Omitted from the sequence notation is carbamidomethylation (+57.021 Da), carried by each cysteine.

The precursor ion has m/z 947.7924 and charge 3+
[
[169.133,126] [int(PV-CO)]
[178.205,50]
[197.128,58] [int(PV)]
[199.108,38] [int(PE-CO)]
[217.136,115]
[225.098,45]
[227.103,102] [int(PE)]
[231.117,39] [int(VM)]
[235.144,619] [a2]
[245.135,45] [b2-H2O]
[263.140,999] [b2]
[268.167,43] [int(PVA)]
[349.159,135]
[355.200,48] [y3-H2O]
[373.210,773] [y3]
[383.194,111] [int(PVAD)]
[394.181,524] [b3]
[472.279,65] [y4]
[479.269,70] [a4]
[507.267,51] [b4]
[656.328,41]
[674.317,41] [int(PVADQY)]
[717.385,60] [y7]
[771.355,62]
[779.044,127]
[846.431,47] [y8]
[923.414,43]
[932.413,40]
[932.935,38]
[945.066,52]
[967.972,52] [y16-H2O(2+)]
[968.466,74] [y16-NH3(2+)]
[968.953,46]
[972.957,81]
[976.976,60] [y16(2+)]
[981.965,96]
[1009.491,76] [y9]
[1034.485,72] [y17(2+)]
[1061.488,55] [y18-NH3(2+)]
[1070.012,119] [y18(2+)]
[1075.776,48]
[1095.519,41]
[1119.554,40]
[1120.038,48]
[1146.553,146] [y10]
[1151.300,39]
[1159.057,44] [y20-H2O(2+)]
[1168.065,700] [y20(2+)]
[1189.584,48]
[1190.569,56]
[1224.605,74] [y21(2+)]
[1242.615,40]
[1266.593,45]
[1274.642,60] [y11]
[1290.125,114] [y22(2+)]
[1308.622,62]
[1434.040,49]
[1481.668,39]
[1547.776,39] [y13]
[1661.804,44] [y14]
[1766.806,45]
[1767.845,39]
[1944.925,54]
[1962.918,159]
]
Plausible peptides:
* YVMLPVADQYNCIKHYEGSTVPEK: confident
Elemental formula: C127H193N31O39S2 | Calculated mass: 2840.3513 Da | Error: +1.4 ppm | Share of listed intensity explained: 75% | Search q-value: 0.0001 | Precursor neutral mass: 2840.355 Da | Order taken from the database: Y1-V2, P5-V6, Q9-Y10, C12-I13, G18-T20, P22-K24

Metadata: The origin of the sample is Macaca mulatta. Sample conditions: material: depleted plasma; health: cortical injury of primary motor cortex; time: 14 days after injury (before second infusion). Protease for the digest: trypsin. The spectra come from Orbitrap Fusion Lumos, and fragmentation was by HCD.